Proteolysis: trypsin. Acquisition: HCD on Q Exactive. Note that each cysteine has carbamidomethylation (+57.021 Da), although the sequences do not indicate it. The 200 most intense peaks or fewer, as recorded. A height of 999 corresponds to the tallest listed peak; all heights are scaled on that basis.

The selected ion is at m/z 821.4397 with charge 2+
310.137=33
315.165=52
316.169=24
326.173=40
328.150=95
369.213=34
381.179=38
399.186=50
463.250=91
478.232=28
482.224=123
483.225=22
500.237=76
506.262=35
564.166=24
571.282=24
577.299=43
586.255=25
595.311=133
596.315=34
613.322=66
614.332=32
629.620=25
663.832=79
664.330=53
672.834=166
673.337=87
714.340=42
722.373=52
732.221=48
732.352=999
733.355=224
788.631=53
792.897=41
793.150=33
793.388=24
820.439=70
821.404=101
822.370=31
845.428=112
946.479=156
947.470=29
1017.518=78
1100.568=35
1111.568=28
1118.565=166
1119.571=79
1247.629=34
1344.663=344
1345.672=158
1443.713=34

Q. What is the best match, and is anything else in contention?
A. VVVPETATIPGDSQTK
P(correct): 99%

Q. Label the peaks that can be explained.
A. 310.137 -> int PET-H2O; 326.173 -> int VPE; 328.150 -> int PET; 369.213 -> int TIPG; 399.186 -> int PETA; 463.250 -> y4; 500.237 -> int PETAT; 613.322 -> int PETATI; 663.832 -> y13-H2O^2+; 664.330 -> y13-H2O^2+ 13C; 672.834 -> y13^2+; 673.337 -> y13^2+ 13C; 714.340 -> y7-H2O; 722.373 -> y14^2+; 732.352 -> y7; 733.355 -> y7 13C; 845.428 -> y8; 946.479 -> y9; 1017.518 -> y10; 1118.565 -> y11; 1119.571 -> y11 13C; 1344.663 -> y13; 1345.672 -> y13 13C

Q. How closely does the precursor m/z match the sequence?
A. Error +1.7 ppm vs. calculated m/z 821.4383.

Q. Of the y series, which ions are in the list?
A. y4, y7, y8, y9, y10, y11, y13 and y14.